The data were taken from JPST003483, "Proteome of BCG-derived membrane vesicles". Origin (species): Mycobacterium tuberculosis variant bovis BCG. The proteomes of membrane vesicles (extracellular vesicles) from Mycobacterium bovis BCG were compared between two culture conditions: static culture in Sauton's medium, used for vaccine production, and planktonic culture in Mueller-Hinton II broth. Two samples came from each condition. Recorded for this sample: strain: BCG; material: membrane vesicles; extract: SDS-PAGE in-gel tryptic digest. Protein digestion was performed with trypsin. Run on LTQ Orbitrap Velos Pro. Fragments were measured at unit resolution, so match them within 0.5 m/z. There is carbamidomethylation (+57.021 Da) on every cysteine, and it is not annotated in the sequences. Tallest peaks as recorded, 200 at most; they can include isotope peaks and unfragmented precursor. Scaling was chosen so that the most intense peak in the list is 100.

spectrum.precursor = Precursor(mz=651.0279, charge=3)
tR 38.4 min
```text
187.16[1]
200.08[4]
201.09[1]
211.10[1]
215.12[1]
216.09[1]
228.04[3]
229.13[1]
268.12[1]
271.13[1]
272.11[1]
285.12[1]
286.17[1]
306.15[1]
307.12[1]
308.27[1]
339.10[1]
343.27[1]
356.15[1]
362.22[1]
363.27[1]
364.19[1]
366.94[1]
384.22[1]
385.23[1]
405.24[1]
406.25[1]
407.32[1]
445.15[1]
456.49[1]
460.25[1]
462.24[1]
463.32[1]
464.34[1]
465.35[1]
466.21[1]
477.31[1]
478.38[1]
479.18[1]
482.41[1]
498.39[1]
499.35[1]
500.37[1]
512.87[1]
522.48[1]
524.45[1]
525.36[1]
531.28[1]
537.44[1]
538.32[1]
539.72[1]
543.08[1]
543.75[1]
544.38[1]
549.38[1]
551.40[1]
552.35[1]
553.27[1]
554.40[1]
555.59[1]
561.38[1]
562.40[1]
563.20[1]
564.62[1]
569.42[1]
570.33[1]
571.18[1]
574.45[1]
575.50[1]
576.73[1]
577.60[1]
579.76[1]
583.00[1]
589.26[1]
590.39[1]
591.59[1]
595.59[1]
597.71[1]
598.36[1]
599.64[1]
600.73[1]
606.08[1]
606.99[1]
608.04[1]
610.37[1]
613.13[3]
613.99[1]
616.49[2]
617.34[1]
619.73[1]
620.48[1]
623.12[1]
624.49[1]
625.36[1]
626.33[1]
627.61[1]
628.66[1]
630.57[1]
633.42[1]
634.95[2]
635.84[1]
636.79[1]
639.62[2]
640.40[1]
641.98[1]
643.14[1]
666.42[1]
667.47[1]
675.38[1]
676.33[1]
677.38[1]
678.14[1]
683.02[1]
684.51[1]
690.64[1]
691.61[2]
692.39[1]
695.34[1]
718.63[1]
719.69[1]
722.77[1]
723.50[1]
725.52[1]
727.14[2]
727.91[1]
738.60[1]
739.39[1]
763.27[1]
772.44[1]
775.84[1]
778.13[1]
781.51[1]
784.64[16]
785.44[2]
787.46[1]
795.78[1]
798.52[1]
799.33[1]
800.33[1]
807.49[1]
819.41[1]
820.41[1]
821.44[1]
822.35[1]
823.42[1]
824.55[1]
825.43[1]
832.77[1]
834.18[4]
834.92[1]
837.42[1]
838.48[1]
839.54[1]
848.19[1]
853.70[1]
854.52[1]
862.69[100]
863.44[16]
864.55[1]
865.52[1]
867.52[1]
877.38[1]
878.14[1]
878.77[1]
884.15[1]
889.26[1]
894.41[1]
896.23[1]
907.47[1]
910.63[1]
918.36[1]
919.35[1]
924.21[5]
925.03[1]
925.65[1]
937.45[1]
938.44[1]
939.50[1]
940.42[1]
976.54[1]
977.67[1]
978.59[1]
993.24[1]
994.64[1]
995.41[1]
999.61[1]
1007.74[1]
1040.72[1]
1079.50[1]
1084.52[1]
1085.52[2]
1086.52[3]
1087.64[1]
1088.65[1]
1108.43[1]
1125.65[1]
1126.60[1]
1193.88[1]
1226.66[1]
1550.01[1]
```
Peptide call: NIGVDALDELADRAPLLR
Match confidence: 90%
Elemental formula: C84H143N25O28; Calculated mass: 1950.0534 Da; Precursor mass error: +4.3 ppm; Intensity explained: 62%; Bonds covered: 4 of 17; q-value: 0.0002; Residues whose order the peaks leave open: D5-R18
Fragment matches: 200.08 is a2; 228.04 is b2; 613.13 is y17^3; 784.64 is y14^2; 834.18 is y15^2; 862.69 is y16^2